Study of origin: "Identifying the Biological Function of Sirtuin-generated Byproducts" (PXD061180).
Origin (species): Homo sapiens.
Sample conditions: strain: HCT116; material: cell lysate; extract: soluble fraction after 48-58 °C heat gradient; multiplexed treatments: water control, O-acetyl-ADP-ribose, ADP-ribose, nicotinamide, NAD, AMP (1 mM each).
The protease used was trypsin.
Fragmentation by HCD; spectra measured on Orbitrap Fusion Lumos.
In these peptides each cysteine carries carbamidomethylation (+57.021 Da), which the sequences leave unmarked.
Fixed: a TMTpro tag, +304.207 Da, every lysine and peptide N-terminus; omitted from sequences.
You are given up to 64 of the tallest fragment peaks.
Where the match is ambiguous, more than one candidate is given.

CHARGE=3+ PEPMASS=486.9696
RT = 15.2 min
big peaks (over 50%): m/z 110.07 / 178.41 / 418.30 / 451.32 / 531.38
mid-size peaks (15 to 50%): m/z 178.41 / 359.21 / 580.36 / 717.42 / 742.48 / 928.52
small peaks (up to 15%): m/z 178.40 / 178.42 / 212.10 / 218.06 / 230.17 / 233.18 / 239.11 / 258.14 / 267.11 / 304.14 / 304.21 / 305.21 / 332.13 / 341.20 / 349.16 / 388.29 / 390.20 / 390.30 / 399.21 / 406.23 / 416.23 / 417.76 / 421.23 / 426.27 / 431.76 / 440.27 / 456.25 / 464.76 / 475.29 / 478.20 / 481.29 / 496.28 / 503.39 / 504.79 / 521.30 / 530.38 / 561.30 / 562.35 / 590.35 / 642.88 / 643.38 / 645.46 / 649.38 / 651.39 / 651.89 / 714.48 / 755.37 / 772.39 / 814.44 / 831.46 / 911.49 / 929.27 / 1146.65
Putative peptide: IIPNHEK
Probability: 0.99
Modified residues: only the fixed ones
Chemical formula: C54[13C]14H113N13[15N]4O17
Precursor mass error: +1.3 ppm
Intensity explained: 69%
Backbone bonds with an ion: 6 of 6
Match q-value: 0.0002
Measured neutral mass: 1457.887 Da
Fragment annotation: 110.07 [imm(H)], 212.10 [PN internal], 239.11 [HE-CO internal], 267.11 [HE internal], 305.21 [tag ion], 349.16 [PNH internal], 359.21 [y3^2], 390.30 [a1], 416.23 [y4^2], 418.30 [b1], 431.76 [b5-NH3^2], 440.27 [b5^2], 451.32 [y1], 456.25 [y5-NH3^2], 464.76 [y5^2], 478.20 [PNHE internal], 481.29 [p-NH3^3], 496.28 [b6-NH3^2], 503.39 [a2], 504.79 [b6^2], 521.30 [y6^2], 531.38 [b2], 562.35 [y2-H2O], 580.36 [y2], 714.48 [a4], 717.42 [y3], 742.48 [b4], 814.44 [y4-NH3], 831.46 [y4], 911.49 [y5-NH3], 928.52 [y5]